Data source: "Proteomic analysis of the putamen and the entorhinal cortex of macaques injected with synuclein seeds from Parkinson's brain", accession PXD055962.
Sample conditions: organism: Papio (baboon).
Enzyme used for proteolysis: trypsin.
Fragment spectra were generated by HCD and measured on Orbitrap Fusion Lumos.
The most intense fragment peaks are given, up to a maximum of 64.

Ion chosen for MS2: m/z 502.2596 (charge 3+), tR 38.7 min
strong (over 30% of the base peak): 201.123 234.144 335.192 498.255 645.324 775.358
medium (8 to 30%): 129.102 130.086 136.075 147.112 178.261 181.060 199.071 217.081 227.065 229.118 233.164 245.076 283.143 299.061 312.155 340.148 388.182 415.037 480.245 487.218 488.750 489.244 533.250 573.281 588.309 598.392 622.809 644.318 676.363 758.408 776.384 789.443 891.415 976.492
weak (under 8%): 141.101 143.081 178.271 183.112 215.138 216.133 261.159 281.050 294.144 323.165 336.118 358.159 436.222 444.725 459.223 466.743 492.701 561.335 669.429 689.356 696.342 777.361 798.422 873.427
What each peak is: y7 798.42, y12^2 622.81, y13^2 696.34, b2 261.16, b5 489.24, a2 233.16
Sequence: LFGGNFAHQASVTR
Reliability: high
Competing matches: none in contention
Modified residues: none
Chemical formula: C67H101N21O19
Calculated mass: 1503.7583 Da
Precursor mass error: -0.9 ppm
Explained intensity: 6%
Probable second peptide in the scan: EDIFYTSK [z=2] - y1 147.11, y2 234.14, b2 245.08, y3 335.19, b3 358.16, y4 498.26, y5 645.32, y6 758.41, y7 873.43